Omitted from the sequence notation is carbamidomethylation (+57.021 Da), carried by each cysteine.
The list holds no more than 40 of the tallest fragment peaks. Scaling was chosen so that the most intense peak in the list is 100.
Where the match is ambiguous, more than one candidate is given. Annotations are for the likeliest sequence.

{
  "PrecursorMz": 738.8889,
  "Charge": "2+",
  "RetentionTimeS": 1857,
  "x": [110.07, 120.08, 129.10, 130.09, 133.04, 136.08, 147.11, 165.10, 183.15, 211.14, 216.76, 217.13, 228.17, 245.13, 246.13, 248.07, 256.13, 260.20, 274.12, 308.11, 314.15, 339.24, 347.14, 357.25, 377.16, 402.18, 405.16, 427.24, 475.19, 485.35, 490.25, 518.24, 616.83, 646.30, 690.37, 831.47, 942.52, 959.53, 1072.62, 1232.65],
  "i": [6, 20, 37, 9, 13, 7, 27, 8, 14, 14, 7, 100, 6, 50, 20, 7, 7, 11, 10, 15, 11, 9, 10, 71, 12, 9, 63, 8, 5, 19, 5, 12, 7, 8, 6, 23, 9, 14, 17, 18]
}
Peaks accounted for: imm(F) (120.08); y1-H2O (129.10); y1-NH3 (130.09); imm(C(cam)) (133.04); y1 (147.11); PL-CO internal (183.15); PL internal (211.14); a2 (217.13); VK internal (228.17); b2 (245.13); CL-CO internal (246.13); SC internal (248.07); y2 (260.20); CL internal (274.12); FC internal (308.11); y3-H2O (339.24); SCV internal (347.14); y3 (357.25); a3 (377.16); CLQ internal (402.18); b3 (405.16); y4 (485.35); a4 (490.25); b4 (518.24); y10(2+) (616.83); b5 (646.30); y11(2+) (690.37); y7 (831.47); y8 (959.53); y9 (1072.62); y10 (1232.65)
Peptide candidates:
1. PFCLQSCVKPLK - almost certain
Modified residues: only the fixed ones
Chemical formula: C66H109N17O17S2
Monoisotopic mass: 1475.7629 Da
Error: +0.2 ppm
Matched intensity: 91%
Bonds covered: 9 of 11
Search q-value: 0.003
Organism: Mus musculus
Measured neutral mass: 1475.763 Da
Stretches of unproven order: S6-V8

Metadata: This one is from Mus musculus. The sample: strain: C57BL/6; material: brain tissue; treatment: sham (saline injection); time: 3 days after surgery; extract: succinyllysine-enriched peptides. Proteins were cut into peptides with trypsin. MS2 spectra: HCD, acquired on Q Exactive HF.